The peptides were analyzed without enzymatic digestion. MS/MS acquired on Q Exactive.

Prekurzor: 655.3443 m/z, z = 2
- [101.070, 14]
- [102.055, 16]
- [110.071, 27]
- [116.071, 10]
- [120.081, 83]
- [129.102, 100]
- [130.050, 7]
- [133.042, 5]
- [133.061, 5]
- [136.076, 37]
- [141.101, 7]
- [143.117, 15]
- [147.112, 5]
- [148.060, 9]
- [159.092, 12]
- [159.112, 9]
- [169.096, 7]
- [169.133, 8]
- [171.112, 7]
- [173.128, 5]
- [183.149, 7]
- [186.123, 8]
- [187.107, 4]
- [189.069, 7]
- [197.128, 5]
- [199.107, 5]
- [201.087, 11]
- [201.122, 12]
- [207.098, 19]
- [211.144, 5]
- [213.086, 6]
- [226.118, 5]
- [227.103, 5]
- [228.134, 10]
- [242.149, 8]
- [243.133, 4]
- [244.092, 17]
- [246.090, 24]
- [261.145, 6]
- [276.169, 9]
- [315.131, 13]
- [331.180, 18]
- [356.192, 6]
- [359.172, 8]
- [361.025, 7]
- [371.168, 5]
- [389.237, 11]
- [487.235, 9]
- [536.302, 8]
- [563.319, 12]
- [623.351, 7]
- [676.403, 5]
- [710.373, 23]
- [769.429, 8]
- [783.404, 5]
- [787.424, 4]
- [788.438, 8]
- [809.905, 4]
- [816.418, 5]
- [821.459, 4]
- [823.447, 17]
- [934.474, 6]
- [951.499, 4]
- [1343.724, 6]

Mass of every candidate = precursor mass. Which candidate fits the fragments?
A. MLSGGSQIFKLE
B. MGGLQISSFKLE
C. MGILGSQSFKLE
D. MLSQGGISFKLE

Best fit: B
Ion types: b and y; matched: 4 for A, 12 for B, 6 for C and 5 for D.

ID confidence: 99%
Fragment assignments:
* 101.070 = Imm-Q
* 102.055 = Imm-E
* 120.081 = Imm-F
* 130.050 = y1-18
* 148.060 = y1
* 189.069 = b2
* 228.134 = int. GGL
* 243.133 = y2-18
* 246.090 = b3
* 261.145 = y2
* 331.180 = a4
* 356.192 = int. GGLQ
* 359.172 = b4
* 389.237 = y3
* 487.235 = b5
* 536.302 = y4
* 623.351 = y5
* 710.373 = y6
* 823.447 = y7
* 934.474 = y8-17
* 951.499 = y8